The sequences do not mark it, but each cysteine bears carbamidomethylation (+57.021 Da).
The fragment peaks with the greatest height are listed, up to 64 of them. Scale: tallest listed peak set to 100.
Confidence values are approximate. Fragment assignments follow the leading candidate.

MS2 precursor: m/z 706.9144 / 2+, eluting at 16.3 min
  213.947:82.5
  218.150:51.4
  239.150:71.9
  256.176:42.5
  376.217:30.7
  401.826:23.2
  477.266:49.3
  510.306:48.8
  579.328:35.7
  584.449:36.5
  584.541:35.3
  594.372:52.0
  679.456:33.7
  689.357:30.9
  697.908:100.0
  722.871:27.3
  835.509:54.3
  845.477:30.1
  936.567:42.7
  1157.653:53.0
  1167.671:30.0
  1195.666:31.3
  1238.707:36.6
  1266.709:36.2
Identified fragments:
y2 218.150
b2-NH3 239.150
b2 256.176
y4 376.217
y5 477.266
b9-H2O^2+ 510.306
y11^2+ 579.328
b5 594.372
p-H2O^2+ 697.908
b7 835.509
b8 936.567
y11 1157.653
b11 1195.666
b12 1266.709
Plausible peptides:
* VRPK[+42.0106]ALQTTGTAK	99%
Elemental formula: C61H109N19O19
Theoretical neutral mass: 1411.8147 Da
Mass error: -0.3 ppm
Bonds covered: 7 of 12
From protein: Nuclear pore complex protein Nup98-Nup96 (NUP98, P52948)
Residues: 560-572
Taxon: Homo sapiens
Measured neutral mass: 1411.814 Da
Order not shown by the fragments: V1-R2, P3-A5, L6-Q7, G10-T11

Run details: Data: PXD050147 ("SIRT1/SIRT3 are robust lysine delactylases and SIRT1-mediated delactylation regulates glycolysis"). In terms of species, the sample is from Homo sapiens. Sample conditions: strain: HepG2; material: cells; health: hepatoblastoma; genotype: wild type; extract: lysine acetylation peptide enrichment (pan anti-Kac). The protein sample was treated with trypsin for digestion. The peptide ions were fragmented by HCD; the mass spectrometer was Q Exactive HF.